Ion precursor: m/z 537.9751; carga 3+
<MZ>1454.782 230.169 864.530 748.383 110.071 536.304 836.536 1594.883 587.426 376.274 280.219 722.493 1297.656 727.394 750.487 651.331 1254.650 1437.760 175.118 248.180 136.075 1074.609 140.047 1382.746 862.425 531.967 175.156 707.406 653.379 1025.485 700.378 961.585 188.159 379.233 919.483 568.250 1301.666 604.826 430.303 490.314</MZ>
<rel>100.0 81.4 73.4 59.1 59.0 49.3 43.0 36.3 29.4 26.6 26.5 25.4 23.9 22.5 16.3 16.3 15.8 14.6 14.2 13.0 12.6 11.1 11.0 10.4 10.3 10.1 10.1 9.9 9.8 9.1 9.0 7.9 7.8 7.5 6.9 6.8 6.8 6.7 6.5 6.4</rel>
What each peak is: 376.274 [y1]; 536.304 [y2]; 651.331 [y3]; 748.383 [y4]; 862.425 [y5]; 1025.485 [y6]; 587.426 [b1]; 750.487 [b2]; 864.530 [b3]; 961.585 [b4]; 722.493 [a2]; 836.536 [a3]; 531.967 [p-H2O^3]; 136.075 [imm(Y)]; 230.169 [intact tag]
Best candidate: (tmt)-K(tmt)YNPDC(cam)K(tmt) (99%)
PTMs: a TMT 6/10/11-plex tag on the N-terminus, a TMT 6/10/11-plex tag on K1, carbamidomethylation on C6 and a TMT 6/10/11-plex tag on K7
Molecular formula: C63[13C]12H121N14[15N]3O19S
Mass error: -1.5 ppm
Bonds covered: 6 of 6
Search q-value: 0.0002
From protein: Uncharacterized protein (NEMVEDRAFT_v1g240030, A7RQV5)
Protein positions: 542-548
Protein's organism: Nematostella vectensis
Observed mass: 1610.903 Da
Order taken from the database: none

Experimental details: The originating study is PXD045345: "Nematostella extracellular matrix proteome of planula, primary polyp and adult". Source organism: Nematostella vectensis. Conditions of this sample: material: decellularized mesoglea (extracellular matrix). Protein cleavage by trypsin. Recorded on Q Exactive.